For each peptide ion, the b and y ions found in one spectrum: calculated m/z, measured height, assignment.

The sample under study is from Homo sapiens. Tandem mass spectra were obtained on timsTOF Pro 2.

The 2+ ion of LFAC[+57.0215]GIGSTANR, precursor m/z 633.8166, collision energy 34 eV
605.300		100 [y6]
775.406		56 [y8]
718.384		42 [y7]
1006.473		42 [y10]
549.249		41 [b5]
548.279		33 [y5]
935.436		24 [y9]
492.228		24 [b4]
360.199		19 [y3]
332.197		15 [b3]
261.160		14 [b2]
461.247		14 [y4]
1153.542		10 [y11]

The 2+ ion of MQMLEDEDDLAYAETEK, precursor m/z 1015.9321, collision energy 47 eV
391.147		100 [b3]
740.346		81 [y6]
1154.521		78 [y10]
377.203		57 [y3]
577.283		55 [y5]
811.383		53 [y7]
260.106		50 [b2]
506.246		43 [y4]
504.231		38 [b4]
633.273		32 [b5]
1640.717		29 [y14]
748.300		28 [b6]
992.370		26 [b8]
1291.518		24 [b11]
1220.481		23 [b10]
1527.633		23 [y13]
924.467		22 [y8]
1039.494		17 [y9]
877.343		17 [b7]
1398.591		16 [y12]
1283.564		7 [y11]
1107.397		5 [b9]

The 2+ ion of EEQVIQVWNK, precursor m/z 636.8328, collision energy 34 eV
447.235		100 [y3]
787.446		95 [y6]
261.156		89 [y2]
546.303		77 [y4]
674.362		67 [y5]
486.219		58 [b4]
387.151		48 [b3]
886.515		37 [y7]
1014.573		25 [y8]

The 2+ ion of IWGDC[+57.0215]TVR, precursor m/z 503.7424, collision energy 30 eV
707.314		100 [y6]
893.393		50 [y7]
535.266		21 [y4]
650.293		13 [y5]
274.187		12 [y2]
357.192		8 [b3]
300.171		5 [b2]
375.235		5 [y3]
632.250		3 [b5]

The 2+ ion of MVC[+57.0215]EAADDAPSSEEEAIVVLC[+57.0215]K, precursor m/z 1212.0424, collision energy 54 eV
618.364		100 [y5]
420.228		97 [y3]
662.264		96 [b6]
963.355		89 [b9]
519.296		74 [y4]
777.291		59 [b7]
520.189		58 [b4]
731.448		58 [y6]
1060.571		50 [y9]
591.227		43 [b5]
892.318		24 [b8]

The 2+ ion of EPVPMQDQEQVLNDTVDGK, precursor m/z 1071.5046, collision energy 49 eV
634.304		100 [y6]
861.431		99 [y8]
1394.662		79 [b12]
960.500		69 [y9]
519.277		58 [y5]
319.161		52 [y3]
748.347		52 [y7]
925.408		42 [b8]
797.350		33 [b7]
1217.601		27 [y11]
1054.451		22 [b9]
1088.558		22 [y10]

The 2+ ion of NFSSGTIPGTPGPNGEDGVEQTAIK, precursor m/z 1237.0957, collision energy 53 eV
962.458		100 [b10]
707.336		56 [b7]
331.234		44 [y3]
594.252		42 [b6]
845.473		34 [y8]
960.500		28 [y9]
1511.734		16 [y15]
804.389		4 [b8]

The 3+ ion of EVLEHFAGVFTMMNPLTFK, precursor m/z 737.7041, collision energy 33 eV
719.409		100 [y6]
491.753		96 [b9 2+]
681.332		90 [b12 2+]
746.852		84 [b13 2+]
850.449		84 [y7]
303.186		83 [y5 2+]
541.772		78 [y9 2+]
991.997		78 [y17 2+]
615.811		73 [b11 2+]
605.366		68 [y5]
1129.568		68 [b10]
395.229		63 [y3]
981.490		57 [y8]
883.431		54 [b8]
1082.537		54 [y9]
755.372		48 [b6]
508.313		42 [y4]
1230.615		40 [b11]
982.499		28 [b9]
565.287		6 [b10 2+]